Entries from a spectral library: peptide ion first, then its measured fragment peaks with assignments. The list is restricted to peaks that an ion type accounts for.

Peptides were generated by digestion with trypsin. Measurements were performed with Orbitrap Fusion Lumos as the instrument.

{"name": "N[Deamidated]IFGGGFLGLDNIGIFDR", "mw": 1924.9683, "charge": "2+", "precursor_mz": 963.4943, "x": [175.1183,201.1227,205.0970,229.1177,230.0766,262.1182,319.1388,420.1901,433.2111,437.2117,519.2565,547.2514,550.2994,551.2943,607.3184,720.3973,834.4441,949.4695,1062.5558,1101.5500,1102.5438,1119.5769,1232.6595,1379.7206,1436.7493,1493.7769,1550.7867,1551.7834], "abundance": [0.450,0.540,0.088,0.203,0.052,0.071,0.095,0.050,0.050,0.198,0.057,0.102,0.065,0.074,0.351,0.084,0.452,0.288,0.183,0.057,0.062,1.000,0.484,0.111,0.141,0.134,0.145,0.180], "annotation": ["y1","a2","FG internal","b2","DN internal","FGG internal","FGGG internal","y3-NH3","b4","y3","a6","b6","y4","y10-H2O++","y5","y6","y7","y8","y9","y10-H2O","y10-NH3","y10","y11","y12","y13","y14","y15","y15 isotope"]}
Chance of being right: 98%

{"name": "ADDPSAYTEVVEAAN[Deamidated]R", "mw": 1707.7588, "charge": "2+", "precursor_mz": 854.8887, "x": [157.0967,159.0765,167.0811,175.1188,185.0918,187.0711,201.1233,213.0869,229.1178,231.0962,235.1078,238.1183,256.1298,273.1197,282.1093,300.1184,300.1530,302.0988,361.1812,371.1593,399.1547,419.1942,432.2199,468.1695,539.2108,557.2216,561.2647,567.7739,660.3302,720.2867,759.3994,888.4427,989.4907,1134.5391,1152.5536,1223.5892,1292.6130,1310.6219,1407.6772], "abundance": [0.057,0.067,0.104,0.425,0.178,0.104,0.068,0.066,0.049,0.042,0.043,0.205,0.152,0.044,0.084,0.056,0.060,0.141,0.056,0.041,0.048,0.080,0.212,0.053,0.107,0.115,0.203,0.046,0.324,0.073,0.303,0.392,1.000,0.104,0.990,0.414,0.046,0.414,0.185], "annotation": ["PS-CO internal","a2","PS-H2O internal","y1","PS internal","b2","EV-CO internal","DP internal","EV internal","TE internal","AY internal","PSA-H2O internal","PSA internal","y2-NH3","DPS-H2O internal","DPS internal","VEA internal","b3","y3","a4","b4","PSAY internal","y4","b5-H2O","b6-H2O","b6","y5","y10-H2O++","y6","b7","y7","y8","y9","y10-H2O","y10","y11","y12-H2O","y12","y13"]}
Chance of being right: 99%